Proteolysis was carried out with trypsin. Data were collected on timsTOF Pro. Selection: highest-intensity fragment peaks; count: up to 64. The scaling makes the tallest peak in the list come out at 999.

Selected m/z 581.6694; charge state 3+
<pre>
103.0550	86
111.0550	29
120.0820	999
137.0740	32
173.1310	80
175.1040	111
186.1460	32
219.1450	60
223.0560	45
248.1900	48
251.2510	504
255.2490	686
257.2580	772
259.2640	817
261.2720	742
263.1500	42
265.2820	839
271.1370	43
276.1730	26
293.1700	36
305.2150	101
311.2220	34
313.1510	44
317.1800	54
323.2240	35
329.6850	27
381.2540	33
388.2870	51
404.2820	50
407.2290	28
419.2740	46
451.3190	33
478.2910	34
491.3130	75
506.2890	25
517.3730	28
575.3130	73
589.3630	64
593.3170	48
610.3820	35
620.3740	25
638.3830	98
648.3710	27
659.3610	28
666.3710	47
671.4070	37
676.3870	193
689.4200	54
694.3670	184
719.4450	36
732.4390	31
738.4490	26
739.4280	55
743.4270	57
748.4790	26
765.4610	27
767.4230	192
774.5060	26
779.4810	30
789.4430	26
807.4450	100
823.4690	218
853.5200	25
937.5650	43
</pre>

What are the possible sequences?
[TMTpro]-NSSTLLFSSLITR
Certainty: 0.99
Competing matches: none found

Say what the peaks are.
imm F = 120.0820 | y7 = 823.4690 | y6 = 676.3870 | b4 = 694.3670 | cleaved tag = 305.2150 | b5 = 807.4450 | b3-H2O = 575.3130 | y5 = 589.3630 | b3 = 593.3170 | a4 = 666.3710 | a2 = 478.2910 | y6-NH3 = 659.3610 | b5-H2O = 789.4430 | b2 = 506.2890

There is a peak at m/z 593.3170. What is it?
Identity of m/z 593.3170: b3 - the first 3 residues (NSS), charge 1+.

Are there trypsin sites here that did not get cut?
No missed cleavages.

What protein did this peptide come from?
tRNA (32-2'-O)-methyltransferase regulator THADA (Thada, A0A9J7G4P3), residues 1276 to 1288.